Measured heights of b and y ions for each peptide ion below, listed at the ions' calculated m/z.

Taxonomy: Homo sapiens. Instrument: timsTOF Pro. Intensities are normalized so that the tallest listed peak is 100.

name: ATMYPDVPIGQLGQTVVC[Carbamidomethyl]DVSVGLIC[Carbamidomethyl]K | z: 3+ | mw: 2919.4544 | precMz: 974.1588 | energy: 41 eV
307.143|56% y2
420.228|70% y3
467.196|99% b4
533.312|51% y4
590.333|93% y5
625.318|36% y11^2
689.401|37% y6
776.433|87% y7
778.344|100% b7
874.458|72% y16^2
875.502|21% y8
990.529|56% y9
1072.066|74% y20^2
1150.559|57% y10
1173.561|33% b11
1227.640|56% y23^2
1249.628|63% y11
1348.696|17% y12
1471.725|32% b14

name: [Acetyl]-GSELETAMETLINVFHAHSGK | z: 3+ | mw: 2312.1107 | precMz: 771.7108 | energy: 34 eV
316.114|60% b3
429.198|60% b4
499.262|71% y5
555.296|96% y10^2
558.241|78% b5
659.288|45% b6
726.883|48% y13^2
783.390|59% y7
792.404|86% y14^2
827.922|60% y15^2
878.446|100% y16^2
942.967|65% y17^2
943.454|54% b17^2
996.501|69% y9
999.509|33% y18^2
1064.031|83% y19^2
1109.585|38% y10
1323.717|46% y12

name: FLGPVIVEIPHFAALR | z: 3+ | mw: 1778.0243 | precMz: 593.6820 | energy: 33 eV
406.232|68% y7^2
577.346|30% y5
633.372|68% y11^2
714.405|55% y6
811.457|34% y7
1053.584|5% y9
1152.652|100% y10
1265.736|14% y11

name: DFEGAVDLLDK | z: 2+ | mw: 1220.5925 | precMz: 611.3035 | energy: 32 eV
262.140|46% y2
263.103|50% b2
375.224|79% y3
392.145|64% b3
488.308|100% y4
520.204|63% b5
603.335|50% y5
702.403|44% y6
773.440|43% y7
830.462|70% y8
959.504|46% y9
1106.573|45% y10

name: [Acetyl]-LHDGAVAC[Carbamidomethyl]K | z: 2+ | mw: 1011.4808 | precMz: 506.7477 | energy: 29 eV
307.143|33% y2
378.181|89% y3
408.188|70% b3
477.249|20% y4
605.308|100% y6
706.352|52% b7

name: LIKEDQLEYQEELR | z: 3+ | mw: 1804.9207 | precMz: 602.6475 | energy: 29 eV
546.288|57% y4
599.340|88% b5
674.347|77% y5
726.336|87% y11^2
727.398|57% b6
837.410|100% y6
840.483|42% b7
966.453|64% y7
969.525|59% b8
1079.537|95% y8

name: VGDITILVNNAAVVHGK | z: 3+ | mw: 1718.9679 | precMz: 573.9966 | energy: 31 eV
272.124|74% b3
341.193|56% y3
341.206|78% y7^2
385.208|27% b4
440.262|86% y4
455.249|68% y9^2
539.330|58% y5
561.325|70% y11^2
599.340|56% b6
610.367|87% y6
681.404|64% y7
712.424|100% b7
795.447|42% y8
810.957|82% y16^2
811.492|33% b8
909.490|46% y9
925.535|51% b9
1008.559|85% y10
1121.643|46% y11
1234.727|27% y12
1335.774|55% y13

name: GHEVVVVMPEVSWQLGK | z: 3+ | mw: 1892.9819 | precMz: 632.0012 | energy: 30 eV
317.218|65% y3
324.130|62% b3
423.199|53% b4
522.267|73% b5
522.280|73% y9^2
621.336|78% b6
632.324|73% b12^2
718.388|100% y6
720.404|47% b7
817.457|46% y7
851.444|23% b8
946.499|40% y8
1043.552|46% y9

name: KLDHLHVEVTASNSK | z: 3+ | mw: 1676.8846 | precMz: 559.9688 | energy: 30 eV
372.711|58% b6^2
422.245|49% b7^2
486.767|46% b8^2
494.272|17% b4
506.257|38% y5
536.275|52% y10^2
536.301|17% b9^2
607.305|39% y6
607.356|43% b5
622.343|39% b11^2
665.859|51% b12^2
706.373|35% y7
718.860|43% y13^2
744.415|20% b6
766.397|43% b14^2
775.402|100% y14^2
835.416|20% y8
843.484|31% b7
934.484|42% y9